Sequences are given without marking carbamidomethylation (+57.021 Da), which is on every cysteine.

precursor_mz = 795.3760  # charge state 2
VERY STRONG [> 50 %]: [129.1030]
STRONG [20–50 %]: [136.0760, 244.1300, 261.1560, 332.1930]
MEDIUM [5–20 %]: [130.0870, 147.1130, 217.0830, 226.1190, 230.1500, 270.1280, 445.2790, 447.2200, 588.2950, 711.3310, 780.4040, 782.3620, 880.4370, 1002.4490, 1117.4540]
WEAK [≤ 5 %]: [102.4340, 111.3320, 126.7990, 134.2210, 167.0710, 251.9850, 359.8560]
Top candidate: KTGSVDGYAYTDANK, probability 99%
PTMs: none; Elemental formula: C68H104N18O26; Monoisotopic mass: 1588.7369 Da; Intensity explained: 76%; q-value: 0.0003; From protein: Cytochrome c (cyc-1, P00048); Protein positions: 44-58; Neutral mass: 1588.737 Da
Annotated peaks:
| m/z | ion |
|---|---|
| 129.1030 | y1-H2O |
| 130.0870 | y1-NH3 |
| 136.0760 | immonium Y |
| 147.1130 | y1 |
| 217.0830 | internal TD |
| 230.1500 | b2 |
| 244.1300 | y2-NH3 |
| 261.1560 | y2 |
| 332.1930 | y3 |
| 447.2200 | y4 |
| 588.2950 | b6 |
| 711.3310 | y6 |
| 782.3620 | y7 |
| 1002.4490 | y9 |

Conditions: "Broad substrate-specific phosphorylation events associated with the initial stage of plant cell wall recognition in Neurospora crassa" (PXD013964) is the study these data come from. In terms of species, the sample is from Neurospora crassa. Cleaved with trypsin. The data come from Q Exactive.